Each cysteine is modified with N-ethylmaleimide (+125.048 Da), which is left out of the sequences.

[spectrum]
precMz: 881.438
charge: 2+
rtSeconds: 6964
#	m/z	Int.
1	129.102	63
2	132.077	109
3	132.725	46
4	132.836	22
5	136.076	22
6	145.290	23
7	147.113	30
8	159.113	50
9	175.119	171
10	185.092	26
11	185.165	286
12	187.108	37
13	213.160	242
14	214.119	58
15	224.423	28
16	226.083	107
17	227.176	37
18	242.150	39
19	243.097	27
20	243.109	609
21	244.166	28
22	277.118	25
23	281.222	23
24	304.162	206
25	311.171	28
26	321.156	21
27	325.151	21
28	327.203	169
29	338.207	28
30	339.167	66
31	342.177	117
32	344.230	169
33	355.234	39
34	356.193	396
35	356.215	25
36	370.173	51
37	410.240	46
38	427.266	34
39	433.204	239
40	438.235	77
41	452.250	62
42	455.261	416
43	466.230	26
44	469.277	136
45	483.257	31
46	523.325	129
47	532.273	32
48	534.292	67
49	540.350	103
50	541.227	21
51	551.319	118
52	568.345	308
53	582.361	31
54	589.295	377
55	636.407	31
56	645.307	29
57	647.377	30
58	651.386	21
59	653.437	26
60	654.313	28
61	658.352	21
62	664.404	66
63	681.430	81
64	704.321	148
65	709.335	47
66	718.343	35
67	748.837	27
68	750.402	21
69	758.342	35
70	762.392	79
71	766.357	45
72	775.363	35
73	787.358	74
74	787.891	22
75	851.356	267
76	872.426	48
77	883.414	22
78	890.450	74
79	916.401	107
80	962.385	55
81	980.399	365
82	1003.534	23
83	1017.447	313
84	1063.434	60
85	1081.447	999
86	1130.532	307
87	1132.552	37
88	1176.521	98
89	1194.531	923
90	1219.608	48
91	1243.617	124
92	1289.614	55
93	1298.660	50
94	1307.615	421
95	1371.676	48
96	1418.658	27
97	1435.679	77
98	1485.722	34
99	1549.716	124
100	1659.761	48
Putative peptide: IVNQLLTEM[Oxidation]DGVEER 0.99
Modifications: oxidation on M9 | Elemental formula: C73H124N20O28S | Theoretical neutral mass: 1760.8615 Da | Explained intensity: 82% | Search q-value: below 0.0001 | From protein: Smallminded, isoform A (smid, Q9VS62) | Residues: 784-798 | Species: Drosophila melanogaster | Precursor neutral mass: 1760.861 Da | Order not fixed by the main ion series: I1-V2
Fragment assignments:
175.119,y1
185.165,a2
213.160,b2
214.119,int VN
227.176,int LL
242.150,int QL
243.109,int NQ
304.162,y2
327.203,b3
342.177,int VNQ
355.234,int QLL
356.193,int NQL
427.266,a4
433.204,y3
438.235,b4-NH3
455.261,b4
469.277,int NQLL
532.273,y4
540.350,a5
541.227,y9++
551.319,b5-NH3
568.345,b5
589.295,y5
645.307,y11-H2O++
653.437,a6
654.313,y11++
664.404,b6-NH3
681.430,b6
704.321,y6
709.335,y12-H2O++
718.343,y12++
766.357,y13-H2O++
775.363,y13++
787.358,y7-CH4SO
851.356,y7
872.426,p-H2O++
916.401,y8-CH4SO
962.385,y8-H2O
980.399,y8
1017.447,y9-CH4SO
1063.434,y9-H2O
1081.447,y9
1130.532,y10-CH4SO
1176.521,y10-H2O
1194.531,y10
1243.617,y11-CH4SO
1289.614,y11-H2O
1307.615,y11
1371.676,y12-CH4SO
1418.658,y12-NH3
1435.679,y12
1485.722,y13-CH4SO
1549.716,y13

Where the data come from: The sample was taken from Drosophila melanogaster. The sample: strain: S2R+; material: cells; genotype: control knockdown (lacZ dsRNA). Digestion: trypsin. Acquisition details: instrument Q Exactive Plus, fragmentation HCD.